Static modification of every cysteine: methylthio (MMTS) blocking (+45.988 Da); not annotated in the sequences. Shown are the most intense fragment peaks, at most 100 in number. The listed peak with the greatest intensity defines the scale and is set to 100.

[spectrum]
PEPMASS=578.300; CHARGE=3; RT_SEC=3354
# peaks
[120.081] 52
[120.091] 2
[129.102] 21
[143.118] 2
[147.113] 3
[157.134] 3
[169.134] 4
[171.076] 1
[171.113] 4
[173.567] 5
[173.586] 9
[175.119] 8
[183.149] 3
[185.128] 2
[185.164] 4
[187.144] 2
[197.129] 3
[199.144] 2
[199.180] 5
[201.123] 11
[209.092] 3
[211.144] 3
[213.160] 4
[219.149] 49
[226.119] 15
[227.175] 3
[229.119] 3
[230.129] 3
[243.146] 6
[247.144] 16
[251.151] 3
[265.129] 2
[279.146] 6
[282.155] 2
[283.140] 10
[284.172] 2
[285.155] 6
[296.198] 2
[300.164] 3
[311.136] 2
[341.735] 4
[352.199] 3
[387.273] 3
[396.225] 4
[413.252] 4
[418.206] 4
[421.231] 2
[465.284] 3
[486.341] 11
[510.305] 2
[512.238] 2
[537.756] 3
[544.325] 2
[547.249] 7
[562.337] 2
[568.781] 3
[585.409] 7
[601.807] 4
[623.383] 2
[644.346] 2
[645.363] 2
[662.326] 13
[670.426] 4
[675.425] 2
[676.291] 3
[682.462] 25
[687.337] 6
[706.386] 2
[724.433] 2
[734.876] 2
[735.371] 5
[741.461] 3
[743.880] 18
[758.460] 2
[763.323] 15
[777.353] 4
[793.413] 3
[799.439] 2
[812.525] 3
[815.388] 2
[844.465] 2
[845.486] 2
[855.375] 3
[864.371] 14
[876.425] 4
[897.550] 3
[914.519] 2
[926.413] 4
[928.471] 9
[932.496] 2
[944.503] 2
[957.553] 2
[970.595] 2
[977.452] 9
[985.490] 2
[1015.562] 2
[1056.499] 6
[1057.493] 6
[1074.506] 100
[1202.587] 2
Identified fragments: 175.119 y1, 418.206 y3, 547.249 y4, 676.291 y5, 763.323 y6, 864.371 y7, 977.452 y8, 1074.506 y9, 537.756 y9++, 601.807 y10++, 687.337 y12++, 743.880 y13++, 793.413 y14++, 247.144 b2, 1056.499 y9-H2O, 734.876 y13-H2O++, 735.371 y13-NH3++, 219.149 a2, 143.118 int. LG-CO, 171.113 int. LG, 183.149 int. PL-CO, 185.164 int. VL-CO, 211.144 int. PL, 213.160 int. VL, 243.146 int. NK, 285.155 int. LGN, 413.252 int. LGNK, 120.081 F immonium, 1057.493 y9-H2O isotope
Proposed peptide: FVLGNKPLTSEENER 99%
Modified residues: none | Chemical formula: C75H121N21O26 | Matched intensity: 56% | Protein match: Predicted gene 5938 (Gm5938, A2AEN9) | Residues: 123-137 | Protein's organism: Mus musculus | Precursor neutral mass: 1731.878 Da

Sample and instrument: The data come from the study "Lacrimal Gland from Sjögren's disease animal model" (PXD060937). The material is from Mus musculus. The protein sample was treated with trypsin for digestion. The instrument in this experiment was Orbitrap Fusion ETD; ions were fragmented by HCD.